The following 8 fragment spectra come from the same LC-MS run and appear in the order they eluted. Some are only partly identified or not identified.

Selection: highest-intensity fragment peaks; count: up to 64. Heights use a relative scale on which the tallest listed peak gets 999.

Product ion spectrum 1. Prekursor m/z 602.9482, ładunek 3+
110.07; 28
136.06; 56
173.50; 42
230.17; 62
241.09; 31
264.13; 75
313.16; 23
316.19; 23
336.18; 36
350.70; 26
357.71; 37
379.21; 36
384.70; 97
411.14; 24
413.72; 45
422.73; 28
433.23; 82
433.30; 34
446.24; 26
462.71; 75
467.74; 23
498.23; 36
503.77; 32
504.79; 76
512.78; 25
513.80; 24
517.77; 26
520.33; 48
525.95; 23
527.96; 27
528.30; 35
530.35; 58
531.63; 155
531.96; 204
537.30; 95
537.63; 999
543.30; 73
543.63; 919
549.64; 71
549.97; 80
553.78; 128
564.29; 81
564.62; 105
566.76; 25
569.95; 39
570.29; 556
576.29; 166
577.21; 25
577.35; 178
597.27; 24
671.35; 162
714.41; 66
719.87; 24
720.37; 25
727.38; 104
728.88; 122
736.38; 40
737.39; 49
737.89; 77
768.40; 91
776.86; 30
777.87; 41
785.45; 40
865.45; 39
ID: [TMT6plex]-SASRS[Phospho]GS[Phospho]AHGSGK[TMT6plex] [medium]; or [TMT6plex]-S[Phospho]ASRSGS[Phospho]AHGSGK[TMT6plex] [very low]; or [TMT6plex]-SAS[Phospho]RSGS[Phospho]AHGSGK[TMT6plex] [very low]
Protein match: Transformer-2 protein homolog beta (TRA2B, P62995)
Taxon: Homo sapiens
Precursor neutral mass: 1805.823 Da
Identified fragments, assuming the first:
110.07; 28 <imm. H>
136.06; 56 <?>
173.50; 42 <?>
230.17; 62 <tag ion>
241.09; 31 <?>
264.13; 75 <?>
313.16; 23 <?>
316.19; 23 <b4++>
336.18; 36 <?>
350.70; 26 <b5-H3PO4++>
357.71; 37 <y5++>
379.21; 36 <b6-H3PO4++>
384.70; 97 <?>
411.14; 24 <int. SRS[Phospho]>
413.72; 45 <?>
422.73; 28 <?>
433.23; 82 <?>
433.30; 34 <y2>
446.24; 26 <?>
462.71; 75 <b7-H3PO4++>
467.74; 23 <?>
498.23; 36 <b8-H3PO4++>
503.77; 32 <?>
504.79; 76 <?>
512.78; 25 <?>
513.80; 24 <?>
517.77; 26 <?>
520.33; 48 <y3>
525.95; 23 <?>
527.96; 27 <?>
528.30; 35 <?>
530.35; 58 <?>
531.63; 155 <?>
531.96; 204 <?>
537.30; 95 <?>
537.63; 999 <?>
543.30; 73 <?>
543.63; 919 <?>
549.64; 71 <?>
549.97; 80 <?>
553.78; 128 <?>
564.29; 81 <?>
564.62; 105 <?>
566.76; 25 <b9-H3PO4++>
569.95; 39 <?>
570.29; 556 <parent-H3PO4+++>
576.29; 166 <?>
577.21; 25 <?>
577.35; 178 <y4>
597.27; 24 <parent-NH3+++>
671.35; 162 <?>
714.41; 66 <y5>
719.87; 24 <?>
720.37; 25 <?>
727.38; 104 <?>
728.88; 122 <?>
736.38; 40 <?>
737.39; 49 <?>
737.89; 77 <?>
768.40; 91 <?>
776.86; 30 <?>
777.87; 41 <?>
785.45; 40 <y6>
865.45; 39 <?>

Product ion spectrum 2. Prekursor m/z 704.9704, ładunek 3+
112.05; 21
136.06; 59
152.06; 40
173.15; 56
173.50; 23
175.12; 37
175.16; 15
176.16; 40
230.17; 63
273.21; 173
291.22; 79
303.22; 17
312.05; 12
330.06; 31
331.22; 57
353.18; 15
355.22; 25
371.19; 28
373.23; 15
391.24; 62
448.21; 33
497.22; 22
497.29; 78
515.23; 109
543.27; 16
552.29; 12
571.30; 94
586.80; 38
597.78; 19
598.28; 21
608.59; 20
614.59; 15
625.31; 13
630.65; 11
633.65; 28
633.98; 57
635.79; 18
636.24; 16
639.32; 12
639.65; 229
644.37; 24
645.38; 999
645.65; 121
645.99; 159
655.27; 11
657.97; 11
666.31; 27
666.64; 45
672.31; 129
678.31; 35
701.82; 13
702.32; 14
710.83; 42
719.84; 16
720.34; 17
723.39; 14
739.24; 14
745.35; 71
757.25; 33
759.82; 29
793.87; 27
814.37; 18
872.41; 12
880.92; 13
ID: [TMT6plex]-TPS[Phospho]PESHRS[Phospho]PAEGSER [high]
Elemental formula: C77[13C]4H132N25[15N]O36P2
Monoisotopic mass: 2111.8877 Da
Matched intensity: 19%
Protein match: Microtubule-associated protein 1S (MAP1S, Q66K74)
Taxon: Homo sapiens
Precursor neutral mass: 2111.889 Da
Stretches of unproven order: P2-S3, P4-S9, P10-E12, G13-E15
Identified fragments:
112.05; 21 <?>
136.06; 59 <?>
152.06; 40 <?>
173.15; 56 <?>
173.50; 23 <?>
175.12; 37 <y1>
175.16; 15 <?>
176.16; 40 <?>
230.17; 63 <tag ion>
273.21; 173 <?>
291.22; 79 <?>
303.22; 17 <a1>
312.05; 12 <?>
330.06; 31 <?>
331.22; 57 <b1>
353.18; 15 <?>
355.22; 25 <?>
371.19; 28 <?>
373.23; 15 <?>
391.24; 62 <?>
448.21; 33 <y4>
497.22; 22 <?>
497.29; 78 <b3-H3PO4>
515.23; 109 <?>
543.27; 16 <?>
552.29; 12 <b8-H3PO4++>
571.30; 94 <?>
586.80; 38 <?>
597.78; 19 <y11-H3PO4++>
598.28; 21 <y11-H3PO4++ iso1>
608.59; 20 <?>
614.59; 15 <?>
625.31; 13 <?>
630.65; 11 <?>
633.65; 28 <?>
633.98; 57 <?>
635.79; 18 <b9-H3PO4++>
636.24; 16 <?>
639.32; 12 <?>
639.65; 229 <?>
644.37; 24 <?>
645.38; 999 <?>
645.65; 121 <?>
645.99; 159 <?>
655.27; 11 <?>
657.97; 11 <?>
666.31; 27 <?>
666.64; 45 <?>
672.31; 129 <parent-H3PO4+++>
678.31; 35 <?>
701.82; 13 <?>
702.32; 14 <?>
710.83; 42 <y13-H3PO4++>
719.84; 16 <b11-H3PO4++>
720.34; 17 <b11-H3PO4++ iso1>
723.39; 14 <b5-H3PO4>
739.24; 14 <?>
745.35; 71 <y7>
757.25; 33 <?>
759.82; 29 <y13++>
793.87; 27 <?>
814.37; 18 <y8-H3PO4>
872.41; 12 <?>
880.92; 13 <?>

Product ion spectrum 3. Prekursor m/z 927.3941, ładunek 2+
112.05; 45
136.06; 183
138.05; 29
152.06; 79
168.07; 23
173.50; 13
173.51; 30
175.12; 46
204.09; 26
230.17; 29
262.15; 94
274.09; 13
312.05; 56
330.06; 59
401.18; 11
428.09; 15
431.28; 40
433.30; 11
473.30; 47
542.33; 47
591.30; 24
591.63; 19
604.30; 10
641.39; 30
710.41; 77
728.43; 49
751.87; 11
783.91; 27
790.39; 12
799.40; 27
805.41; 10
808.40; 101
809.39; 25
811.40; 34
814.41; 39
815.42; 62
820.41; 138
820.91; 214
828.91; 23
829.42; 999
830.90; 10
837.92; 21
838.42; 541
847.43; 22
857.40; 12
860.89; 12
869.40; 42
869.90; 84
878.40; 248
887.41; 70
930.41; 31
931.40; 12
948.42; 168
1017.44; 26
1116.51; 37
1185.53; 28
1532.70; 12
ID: [TMT6plex]-SRS[Phospho]VS[Phospho]PC[Carbamidomethyl]SNVESR [fairly high]; or [TMT6plex]-S[Phospho]RSVS[Phospho]PC[Carbamidomethyl]SNVESR [very low]
Elemental formula: C64[13C]4H119N22[15N]O31P2S
Monoisotopic mass: 1852.7743 Da
Matched intensity: 20%
Protein match: Serine/arginine repetitive matrix protein 2 (SRRM2, Q9UQ35)
Taxon: Homo sapiens
Precursor neutral mass: 1852.774 Da
Stretches of unproven order: S1-R2, S3-S5, P6-S8, N9-E11
Identified fragments, assuming the first:
112.05; 45 <?>
136.06; 183 <?>
138.05; 29 <?>
152.06; 79 <?>
168.07; 23 <?>
173.50; 13 <?>
173.51; 30 <?>
175.12; 46 <y1>
204.09; 26 <?>
230.17; 29 <tag ion>
262.15; 94 <y2>
274.09; 13 <?>
312.05; 56 <?>
330.06; 59 <?>
401.18; 11 <?>
428.09; 15 <?>
431.28; 40 <?>
433.30; 11 <?>
473.30; 47 <b2>
542.33; 47 <b3-H3PO4>
591.30; 24 <?>
591.63; 19 <?>
604.30; 10 <y5>
641.39; 30 <b4-H3PO4>
710.41; 77 <?>
728.43; 49 <?>
751.87; 11 <?>
783.91; 27 <?>
790.39; 12 <?>
799.40; 27 <?>
805.41; 10 <?>
808.40; 101 <?>
809.39; 25 <?>
811.40; 34 <?>
814.41; 39 <?>
815.42; 62 <?>
820.41; 138 <?>
820.91; 214 <?>
828.91; 23 <?>
829.42; 999 <?>
830.90; 10 <?>
837.92; 21 <?>
838.42; 541 <?>
847.43; 22 <?>
857.40; 12 <?>
860.89; 12 <?>
869.40; 42 <?>
869.90; 84 <?>
878.40; 248 <parent-H3PO4++>
887.41; 70 <?>
930.41; 31 <y8-H2O>
931.40; 12 <y8-NH3>
948.42; 168 <y8>
1017.44; 26 <y9-H3PO4>
1116.51; 37 <y10-H3PO4>
1185.53; 28 <?>
1532.70; 12 <?>

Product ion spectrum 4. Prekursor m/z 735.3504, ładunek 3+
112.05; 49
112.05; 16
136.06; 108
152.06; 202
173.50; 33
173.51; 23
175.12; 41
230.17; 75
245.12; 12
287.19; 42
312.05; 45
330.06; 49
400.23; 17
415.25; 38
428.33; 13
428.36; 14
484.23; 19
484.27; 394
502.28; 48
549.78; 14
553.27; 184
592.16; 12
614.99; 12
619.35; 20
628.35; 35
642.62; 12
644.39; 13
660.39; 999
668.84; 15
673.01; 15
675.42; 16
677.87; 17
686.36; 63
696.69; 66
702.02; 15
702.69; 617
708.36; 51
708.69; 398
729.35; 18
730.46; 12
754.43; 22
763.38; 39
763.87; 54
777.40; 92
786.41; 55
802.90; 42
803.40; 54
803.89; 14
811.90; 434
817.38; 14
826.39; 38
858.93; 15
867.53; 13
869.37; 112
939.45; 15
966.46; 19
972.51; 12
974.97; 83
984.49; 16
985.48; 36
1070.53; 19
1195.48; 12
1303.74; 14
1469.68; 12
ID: [TMT6plex]-GQS[Phospho]PPSK[TMT6plex]DGSGDYQSR [fairly high]; or [TMT6plex]-GQSPPS[Phospho]K[TMT6plex]DGSGDYQSR [very low]
Elemental formula: C83[13C]8H145N24[15N]2O35P
Monoisotopic mass: 2203.0312 Da
Matched intensity: 47%
Protein match: Misshapen-like kinase 1 (MINK1, Q8N4C8)
Taxon: Homo sapiens
Precursor neutral mass: 2203.029 Da
Stretches of unproven order: P5-D8, G9-D12, Y13-S15
Identified fragments, assuming the first:
112.05; 49 <?>
112.05; 16 <?>
136.06; 108 <?>
152.06; 202 <?>
173.50; 33 <?>
173.51; 23 <?>
175.12; 41 <y1>
230.17; 75 <tag ion>
245.12; 12 <y2-NH3>
287.19; 42 <b1>
312.05; 45 <?>
330.06; 49 <?>
400.23; 17 <?>
415.25; 38 <b2>
428.33; 13 <?>
428.36; 14 <?>
484.23; 19 <?>
484.27; 394 <b3-H3PO4>
502.28; 48 <?>
549.78; 14 <?>
553.27; 184 <y4>
592.16; 12 <?>
614.99; 12 <?>
619.35; 20 <b8-H3PO4++>
628.35; 35 <?>
642.62; 12 <?>
644.39; 13 <?>
660.39; 999 <?>
668.84; 15 <?>
673.01; 15 <?>
675.42; 16 <?>
677.87; 17 <?>
686.36; 63 <?>
696.69; 66 <?>
702.02; 15 <?>
702.69; 617 <parent-H3PO4+++>
708.36; 51 <?>
708.69; 398 <?>
729.35; 18 <parent-H2O+++>
730.46; 12 <?>
754.43; 22 <int. PPSK[TMT6plex]D>
763.38; 39 <y12++>
763.87; 54 <y12++ iso1>
777.40; 92 <b12-H3PO4++>
786.41; 55 <?>
802.90; 42 <y13-H2O++>
803.40; 54 <y13-NH3++>
803.89; 14 <?>
811.90; 434 <y13++>
817.38; 14 <b12-H2O++>
826.39; 38 <b12++>
858.93; 15 <b13-H3PO4++>
867.53; 13 <?>
869.37; 112 <y8>
939.45; 15 <?>
966.46; 19 <b15-H3PO4++>
972.51; 12 <?>
974.97; 83 <?>
984.49; 16 <?>
985.48; 36 <?>
1070.53; 19 <?>
1195.48; 12 <?>
1303.74; 14 <?>
1469.68; 12 <?>

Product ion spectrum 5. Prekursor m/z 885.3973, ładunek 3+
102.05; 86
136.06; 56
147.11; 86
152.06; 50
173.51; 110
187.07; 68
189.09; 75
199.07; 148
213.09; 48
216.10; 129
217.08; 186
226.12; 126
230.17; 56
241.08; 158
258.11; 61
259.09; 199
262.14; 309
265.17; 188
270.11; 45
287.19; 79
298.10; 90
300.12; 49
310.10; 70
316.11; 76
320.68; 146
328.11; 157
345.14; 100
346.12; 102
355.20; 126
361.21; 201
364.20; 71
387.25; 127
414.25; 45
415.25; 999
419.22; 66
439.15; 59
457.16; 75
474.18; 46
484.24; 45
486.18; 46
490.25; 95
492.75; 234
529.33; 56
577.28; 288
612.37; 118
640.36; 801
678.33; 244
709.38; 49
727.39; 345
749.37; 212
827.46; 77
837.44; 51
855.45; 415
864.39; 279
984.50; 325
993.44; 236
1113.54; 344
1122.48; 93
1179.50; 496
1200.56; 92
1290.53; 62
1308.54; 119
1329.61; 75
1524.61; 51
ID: [TMT6plex]-QEASFSSFSSSSASSMT[Phospho]EMK[TMT6plex] [very low]; or [TMT6plex]-QEASFSSFSSSSASS[Phospho]MTEMK[TMT6plex] [very low]; or [TMT6plex]-QEASFSSFSSSSAS[Phospho]SMTEMK[TMT6plex] [very low]
Precursor neutral mass: 2653.170 Da
Identified fragments, assuming the first:
102.05; 86 <imm. E>
136.06; 56 <?>
147.11; 86 <?>
152.06; 50 <?>
173.51; 110 <?>
187.07; 68 <?>
189.09; 75 <?>
199.07; 148 <?>
213.09; 48 <?>
216.10; 129 <?>
217.08; 186 <?>
226.12; 126 <?>
230.17; 56 <tag ion>
241.08; 158 <?>
258.11; 61 <?>
259.09; 199 <?>
262.14; 309 <?>
265.17; 188 <?>
270.11; 45 <?>
287.19; 79 <?>
298.10; 90 <?>
300.12; 49 <?>
310.10; 70 <?>
316.11; 76 <?>
320.68; 146 <?>
328.11; 157 <?>
345.14; 100 <?>
346.12; 102 <?>
355.20; 126 <?>
361.21; 201 <?>
364.20; 71 <?>
387.25; 127 <?>
414.25; 45 <?>
415.25; 999 <?>
419.22; 66 <?>
439.15; 59 <?>
457.16; 75 <?>
474.18; 46 <?>
484.24; 45 <?>
486.18; 46 <?>
490.25; 95 <?>
492.75; 234 <?>
529.33; 56 <?>
577.28; 288 <?>
612.37; 118 <?>
640.36; 801 <?>
678.33; 244 <?>
709.38; 49 <?>
727.39; 345 <?>
749.37; 212 <?>
827.46; 77 <?>
837.44; 51 <?>
855.45; 415 <?>
864.39; 279 <?>
984.50; 325 <?>
993.44; 236 <?>
1113.54; 344 <b8>
1122.48; 93 <y7>
1179.50; 496 <?>
1200.56; 92 <b9>
1290.53; 62 <?>
1308.54; 119 <?>
1329.61; 75 <?>
1524.61; 51 <y12-NH3>

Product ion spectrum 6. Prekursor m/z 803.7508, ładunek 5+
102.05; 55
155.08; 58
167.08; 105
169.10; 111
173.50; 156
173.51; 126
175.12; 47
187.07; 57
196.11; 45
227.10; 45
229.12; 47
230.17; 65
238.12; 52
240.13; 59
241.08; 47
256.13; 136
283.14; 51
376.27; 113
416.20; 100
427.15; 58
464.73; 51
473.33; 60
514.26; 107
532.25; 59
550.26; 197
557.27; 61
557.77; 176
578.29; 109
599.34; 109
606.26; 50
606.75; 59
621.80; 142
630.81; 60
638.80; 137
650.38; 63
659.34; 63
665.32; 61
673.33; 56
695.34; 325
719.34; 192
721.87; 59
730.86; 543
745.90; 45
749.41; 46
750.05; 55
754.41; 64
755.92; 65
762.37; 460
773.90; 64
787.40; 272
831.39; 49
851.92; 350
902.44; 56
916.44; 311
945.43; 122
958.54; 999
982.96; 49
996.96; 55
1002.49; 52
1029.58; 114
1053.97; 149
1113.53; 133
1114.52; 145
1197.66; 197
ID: [TMT6plex]-GSETDGRDQTIALEEC[Carbamidomethyl]NQEGEPGTPANS[Phospho]PSSTSQR [fairly high]
Elemental formula: C153[13C]4H254N48[15N]O70PS
Monoisotopic mass: 4013.7385 Da
Matched intensity: 50%
Protein match: Immunoglobulin superfamily member 1 (IGSF1, Q8N6C5)
Taxon: Homo sapiens
Precursor neutral mass: 4013.718 Da
Stretches of unproven order: G1-D5, G6-T10, C16-T24, P25-S28, S31-Q34
Identified fragments:
102.05; 55 <imm. E>
155.08; 58 <int. PG>
167.08; 105 <?>
169.10; 111 <int. PA>
173.50; 156 <?>
173.51; 126 <?>
175.12; 47 <y1>
187.07; 57 <int. EG>
196.11; 45 <?>
227.10; 45 <int. EP>
229.12; 47 <?>
230.17; 65 <tag ion>
238.12; 52 <int. PGT-H2O>
240.13; 59 <?>
241.08; 47 <?>
256.13; 136 <int. PGT>
283.14; 51 <int. PAN>
376.27; 113 <?>
416.20; 100 <y8-H3PO4++>
427.15; 58 <?>
464.73; 51 <?>
473.33; 60 <?>
514.26; 107 <?>
532.25; 59 <?>
550.26; 197 <?>
557.27; 61 <y11-H3PO4++>
557.77; 176 <?>
578.29; 109 <y5>
599.34; 109 <?>
606.26; 50 <y11++>
606.75; 59 <?>
621.80; 142 <?>
630.81; 60 <?>
638.80; 137 <b10++>
650.38; 63 <?>
659.34; 63 <?>
665.32; 61 <y6>
673.33; 56 <?>
695.34; 325 <b11++>
719.34; 192 <b5>
721.87; 59 <?>
730.86; 543 <b12++>
745.90; 45 <?>
749.41; 46 <?>
750.05; 55 <?>
754.41; 64 <?>
755.92; 65 <?>
762.37; 460 <y7>
773.90; 64 <?>
787.40; 272 <b13++>
831.39; 49 <y8-H3PO4>
851.92; 350 <b14++>
902.44; 56 <?>
916.44; 311 <b15++>
945.43; 122 <y9-H3PO4>
958.54; 999 <?>
982.96; 49 <?>
996.96; 55 <?>
1002.49; 52 <?>
1029.58; 114 <?>
1053.97; 149 <?>
1113.53; 133 <y11-H3PO4>
1114.52; 145 <y11-H3PO4 iso1>
1197.66; 197 <?>

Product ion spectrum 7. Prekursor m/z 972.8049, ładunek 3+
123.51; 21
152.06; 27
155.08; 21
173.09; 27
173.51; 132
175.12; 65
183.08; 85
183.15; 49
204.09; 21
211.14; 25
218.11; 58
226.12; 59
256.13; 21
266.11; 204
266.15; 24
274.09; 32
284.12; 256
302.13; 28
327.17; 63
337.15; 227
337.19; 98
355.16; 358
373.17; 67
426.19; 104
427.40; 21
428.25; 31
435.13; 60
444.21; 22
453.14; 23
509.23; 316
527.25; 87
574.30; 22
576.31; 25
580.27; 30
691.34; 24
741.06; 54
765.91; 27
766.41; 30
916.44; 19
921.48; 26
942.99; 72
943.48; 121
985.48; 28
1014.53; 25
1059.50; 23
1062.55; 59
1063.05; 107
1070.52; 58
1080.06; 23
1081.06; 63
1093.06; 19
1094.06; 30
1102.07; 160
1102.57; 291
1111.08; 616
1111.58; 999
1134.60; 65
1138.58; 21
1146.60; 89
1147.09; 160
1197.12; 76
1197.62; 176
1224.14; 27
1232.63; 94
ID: [Acetyl]-S[Phospho]ATAATAPPAAPAGEGGPPAPPPNLTSNRR [medium]; or [Acetyl]-SAT[Phospho]AATAPPAAPAGEGGPPAPPPNLTSNRR [very low]
Protein match: Vesicle-associated membrane protein 2 (VAMP2, P63027)
Taxon: Homo sapiens
Precursor neutral mass: 2915.393 Da
Identified fragments, assuming the first:
123.51; 21 <?>
152.06; 27 <?>
155.08; 21 <int. GP>
173.09; 27 <int. AT>
173.51; 132 <?>
175.12; 65 <y1>
183.08; 85 <b2-H3PO4>
183.15; 49 <?>
204.09; 21 <?>
211.14; 25 <?>
218.11; 58 <?>
226.12; 59 <int. PAG>
256.13; 21 <?>
266.11; 204 <?>
266.15; 24 <int. APP>
274.09; 32 <?>
284.12; 256 <b3-H3PO4>
302.13; 28 <?>
327.17; 63 <?>
337.15; 227 <?>
337.19; 98 <int. APPA>
355.16; 358 <b4-H3PO4>
373.17; 67 <?>
426.19; 104 <b5-H3PO4>
427.40; 21 <?>
428.25; 31 <?>
435.13; 60 <b4-H2O>
444.21; 22 <?>
453.14; 23 <b4>
509.23; 316 <?>
527.25; 87 <b6-H3PO4>
574.30; 22 <?>
576.31; 25 <y10++>
580.27; 30 <?>
691.34; 24 <?>
741.06; 54 <?>
765.91; 27 <y15++>
766.41; 30 <y15++ iso1>
916.44; 19 <?>
921.48; 26 <?>
942.99; 72 <y19++>
943.48; 121 <y19++ iso1>
985.48; 28 <?>
1014.53; 25 <?>
1059.50; 23 <?>
1062.55; 59 <y22++>
1063.05; 107 <y22++ iso1>
1070.52; 58 <?>
1080.06; 23 <?>
1081.06; 63 <?>
1093.06; 19 <?>
1094.06; 30 <?>
1102.07; 160 <y23-H2O++>
1102.57; 291 <y23-H2O++ iso1>
1111.08; 616 <y23++>
1111.58; 999 <y23++ iso1>
1134.60; 65 <y10-NH3>
1138.58; 21 <?>
1146.60; 89 <y24++>
1147.09; 160 <y24++ iso1>
1197.12; 76 <y25++>
1197.62; 176 <y25++ iso1>
1224.14; 27 <?>
1232.63; 94 <y26++>

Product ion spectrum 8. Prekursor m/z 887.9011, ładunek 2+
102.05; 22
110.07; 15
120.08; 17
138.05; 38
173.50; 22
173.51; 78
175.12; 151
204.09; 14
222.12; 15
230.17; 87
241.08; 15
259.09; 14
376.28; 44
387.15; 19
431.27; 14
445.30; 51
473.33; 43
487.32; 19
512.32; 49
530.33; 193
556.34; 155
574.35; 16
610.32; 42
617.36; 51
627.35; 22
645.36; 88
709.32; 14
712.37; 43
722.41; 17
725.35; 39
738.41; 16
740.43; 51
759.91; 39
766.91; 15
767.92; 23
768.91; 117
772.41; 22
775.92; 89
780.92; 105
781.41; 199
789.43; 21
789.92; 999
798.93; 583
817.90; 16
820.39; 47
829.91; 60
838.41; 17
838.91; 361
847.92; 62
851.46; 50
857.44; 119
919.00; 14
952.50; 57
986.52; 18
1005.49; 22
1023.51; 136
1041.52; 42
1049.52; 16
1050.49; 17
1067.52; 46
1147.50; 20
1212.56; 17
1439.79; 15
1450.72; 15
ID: [TMT6plex]-TRS[Phospho]PS[Phospho]PDDILER [high]
Elemental formula: C65[13C]4H118N19[15N]O30P2
Monoisotopic mass: 1773.7903 Da
Matched intensity: 30%
Protein match: Serine/threonine-protein kinase PRP4 homolog (PRP4K, Q13523)
Taxon: Homo sapiens
Precursor neutral mass: 1773.788 Da
Stretches of unproven order: T1-R2, S3-S5, P6-D7, I9-E11
Identified fragments:
102.05; 22 <imm. E>
110.07; 15 <?>
120.08; 17 <?>
138.05; 38 <?>
173.50; 22 <?>
173.51; 78 <?>
175.12; 151 <y1>
204.09; 14 <?>
222.12; 15 <?>
230.17; 87 <tag ion>
241.08; 15 <?>
259.09; 14 <?>
376.28; 44 <?>
387.15; 19 <?>
431.27; 14 <?>
445.30; 51 <?>
473.33; 43 <?>
487.32; 19 <b2>
512.32; 49 <y4-H2O>
530.33; 193 <y4>
556.34; 155 <b3-H3PO4>
574.35; 16 <?>
610.32; 42 <?>
617.36; 51 <?>
627.35; 22 <y5-H2O>
645.36; 88 <y5>
709.32; 14 <?>
712.37; 43 <?>
722.41; 17 <?>
725.35; 39 <?>
738.41; 16 <?>
740.43; 51 <?>
759.91; 39 <?>
766.91; 15 <?>
767.92; 23 <?>
768.91; 117 <?>
772.41; 22 <?>
775.92; 89 <?>
780.92; 105 <?>
781.41; 199 <?>
789.43; 21 <?>
789.92; 999 <?>
798.93; 583 <?>
817.90; 16 <?>
820.39; 47 <b5-H3PO4>
829.91; 60 <?>
838.41; 17 <?>
838.91; 361 <parent-H3PO4++>
847.92; 62 <?>
851.46; 50 <?>
857.44; 119 <y7>
919.00; 14 <?>
952.50; 57 <?>
986.52; 18 <?>
1005.49; 22 <?>
1023.51; 136 <y9-H3PO4>
1041.52; 42 <?>
1049.52; 16 <?>
1050.49; 17 <?>
1067.52; 46 <?>
1147.50; 20 <b8-H3PO4>
1212.56; 17 <?>
1439.79; 15 <?>
1450.72; 15 <?>

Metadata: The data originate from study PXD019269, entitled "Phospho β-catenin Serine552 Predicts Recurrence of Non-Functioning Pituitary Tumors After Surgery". The sample derives from Homo sapiens. Phosphoproteomic comparison of non-functioning pituitary neuroendocrine tumours grouped as non-invasive/non-recurrent, invasive and recurrent, aiming to find phosphorylation markers of recurrence after surgery. Tumour lysates were pooled per subgroup, TMT 4-plex labelled, combined, fractionated into 12 fractions and each fraction run in duplicate. Sample details: material: pituitary tumour tissue; clinical group: non-functioning pituitary tumour; extract: TiO2 phosphopeptide enrichment; tmt channels: non-invasive/non-recurrent (126), invasive (127, 129), recurrent (130); fraction: bRPLC fraction 9. The digest was prepared with trypsin. Data were collected with HCD fragmentation on LTQ Orbitrap.